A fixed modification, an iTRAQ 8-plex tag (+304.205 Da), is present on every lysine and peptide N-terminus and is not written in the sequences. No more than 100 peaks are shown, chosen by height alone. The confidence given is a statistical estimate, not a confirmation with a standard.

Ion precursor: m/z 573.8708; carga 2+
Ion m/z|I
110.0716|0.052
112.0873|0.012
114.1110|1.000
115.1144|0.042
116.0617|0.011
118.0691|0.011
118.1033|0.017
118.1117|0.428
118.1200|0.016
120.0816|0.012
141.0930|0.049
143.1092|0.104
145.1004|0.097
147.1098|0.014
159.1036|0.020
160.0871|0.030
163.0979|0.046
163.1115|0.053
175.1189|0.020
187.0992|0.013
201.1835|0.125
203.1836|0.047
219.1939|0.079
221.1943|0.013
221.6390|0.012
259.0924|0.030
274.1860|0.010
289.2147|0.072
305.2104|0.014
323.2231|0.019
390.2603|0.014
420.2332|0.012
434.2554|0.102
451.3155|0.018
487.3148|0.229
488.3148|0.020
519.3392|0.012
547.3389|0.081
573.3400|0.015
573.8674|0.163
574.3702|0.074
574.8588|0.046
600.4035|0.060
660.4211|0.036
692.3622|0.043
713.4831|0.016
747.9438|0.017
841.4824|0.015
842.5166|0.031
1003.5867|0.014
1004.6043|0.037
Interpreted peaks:
y1 +R	175.1189
y2 +V	274.1860
y4 +GR	487.3148
y5 +L	600.4035
y6 +L	713.4831
b1 +Q(deam)	434.2554
b2 +L	547.3389
b3 +L	660.4211
a2	519.3392
p^2+	573.8674
immonium R-17	112.0873
whole tag	305.2104
reporter	114.1110
reporter	115.1144
reporter	118.1033
reporter	118.1117
reporter	118.1200
y4 13C	488.3148
p^2+ 13C	574.3702
Interpretation: Q(deam)LLGRVR - fairly confident
PTMs: deamidation on Q1
Molecular formula: C43[13C]7H91N16[15N]O13
Share of listed intensity explained: 67%
Bond coverage: 5 of 6
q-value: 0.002
Stretches of unproven order: G4-R5

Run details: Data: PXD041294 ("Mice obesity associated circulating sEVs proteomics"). Experimental condition: organism: Mus musculus; strain: C57BL/6; material: circulating small extracellular vesicles from blood; extract: ultracentrifugation-purified small extracellular vesicles, tryptic peptides; diet: control diet and high fat diet samples mixed (iTRAQ). Protease for the digest: trypsin. These spectra were measured on Q Exactive.